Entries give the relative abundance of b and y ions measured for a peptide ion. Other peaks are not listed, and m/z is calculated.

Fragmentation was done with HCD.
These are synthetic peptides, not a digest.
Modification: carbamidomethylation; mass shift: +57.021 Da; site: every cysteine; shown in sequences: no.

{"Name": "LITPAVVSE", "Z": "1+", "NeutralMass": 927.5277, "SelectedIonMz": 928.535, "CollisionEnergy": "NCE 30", "peak_list": [[148.06, 3, "y1"], [227.18, 22, "b2"], [235.09, 17, "y2"], [328.22, 31, "b3"], [334.16, 5, "y3"], [425.28, 3, "b4"], [433.23, 9, "y4"], [496.31, 24, "b5"], [595.38, 45, "b6"], [601.32, 100, "y6"], [694.45, 19, "b7"], [702.37, 22, "y7"]]}

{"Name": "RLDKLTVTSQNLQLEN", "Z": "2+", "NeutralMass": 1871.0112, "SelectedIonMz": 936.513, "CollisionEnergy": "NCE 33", "peak_list": [[133.06, 14, "y1"], [262.10, 16, "y2"], [270.19, 12, "b2"], [375.19, 18, "y3"], [385.22, 67, "b3"], [464.28, 5, "b8^2"], [503.25, 13, "y4"], [513.31, 32, "b4"], [571.83, 17, "b10^2"], [616.33, 6, "y5"], [626.40, 45, "b5"], [628.85, 86, "b11^2"], [685.39, 93, "b12^2"], [727.45, 40, "b6"], [749.42, 100, "b13^2"], [805.96, 26, "b14^2"], [826.51, 77, "b7"], [870.49, 15, "b15^2"], [927.56, 40, "b8"], [1014.59, 20, "b9"], [1142.65, 41, "b10"], [1256.70, 55, "b11"], [1369.78, 58, "b12"], [1497.84, 37, "b13"], [1610.92, 8, "b14"]]}

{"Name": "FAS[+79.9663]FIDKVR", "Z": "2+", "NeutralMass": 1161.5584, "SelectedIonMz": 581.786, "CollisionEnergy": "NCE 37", "peak_list": [[175.12, 50, "y1"], [219.11, 22, "b2"], [274.19, 10, "y2"], [315.70, 9, "y5^2"], [389.23, 10, "y6^2"], [402.28, 61, "y3"], [517.31, 100, "y4"], [630.39, 82, "y5"], [777.46, 67, "y6"]]}

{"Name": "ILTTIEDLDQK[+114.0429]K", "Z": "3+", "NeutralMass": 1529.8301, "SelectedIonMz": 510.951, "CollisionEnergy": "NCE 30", "peak_list": [[147.11, 36, "y1"], [227.18, 74, "b2"], [328.22, 8, "b3"], [389.25, 28, "y2"], [429.27, 10, "b4"], [517.31, 36, "y3"], [542.35, 6, "b5"], [551.79, 38, "y8^2"], [602.31, 18, "y9^2"], [632.34, 100, "y4"], [652.84, 39, "y10^2"], [709.38, 24, "y11^2"], [745.42, 44, "y5"], [786.42, 9, "b7"], [860.45, 80, "y6"], [989.49, 96, "y7"], [1102.57, 37, "y8"]]}

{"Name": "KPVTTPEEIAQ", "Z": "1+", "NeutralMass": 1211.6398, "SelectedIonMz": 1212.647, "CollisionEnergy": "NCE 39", "peak_list": [[147.08, 22, "y1"], [218.11, 25, "y2"], [226.15, 62, "b2"], [325.22, 100, "b3"], [331.20, 7, "y3"], [426.27, 67, "b4"], [460.24, 3, "y4"], [527.32, 72, "b5"], [686.34, 14, "y6"], [753.41, 6, "b7"], [882.46, 21, "b8"], [1066.58, 5, "b10"]]}

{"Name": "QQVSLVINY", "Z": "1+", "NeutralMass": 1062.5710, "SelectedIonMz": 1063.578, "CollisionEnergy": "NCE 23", "peak_list": [[257.12, 10, "b2"], [296.12, 4, "y2"], [356.19, 19, "b3"], [409.21, 5, "y3"], [443.22, 9, "b4"], [508.28, 6, "y4"], [556.31, 40, "b5"], [621.36, 6, "y5"], [655.38, 100, "b6"], [708.39, 14, "y6"], [768.46, 68, "b7"], [807.46, 8, "y7"], [882.50, 33, "b8"], [935.52, 2, "y8"]]}

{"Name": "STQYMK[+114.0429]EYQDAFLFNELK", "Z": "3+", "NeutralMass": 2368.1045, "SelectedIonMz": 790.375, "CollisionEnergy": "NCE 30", "peak_list": [[147.11, 19, "y1"], [189.09, 35, "b2"], [260.20, 23, "y2"], [317.15, 29, "b3"], [382.22, 2, "y6^2"], [389.24, 8, "y3"], [455.76, 3, "y7^2"], [480.21, 32, "b4"], [503.28, 37, "y4"], [611.25, 12, "b5"], [650.35, 100, "y5"], [694.35, 2, "y11^2"], [694.79, 4, "b10^2"], [763.43, 87, "y6"], [853.39, 10, "b6"], [879.94, 21, "y13^2"], [910.50, 90, "y7"], [945.46, 15, "y14^2"], [981.54, 40, "y8"], [1026.99, 9, "y15^2"], [1096.57, 65, "y9"], [1145.49, 6, "b8"], [1224.63, 19, "y10"], [1387.69, 16, "y11"], [1516.73, 12, "y12"]]}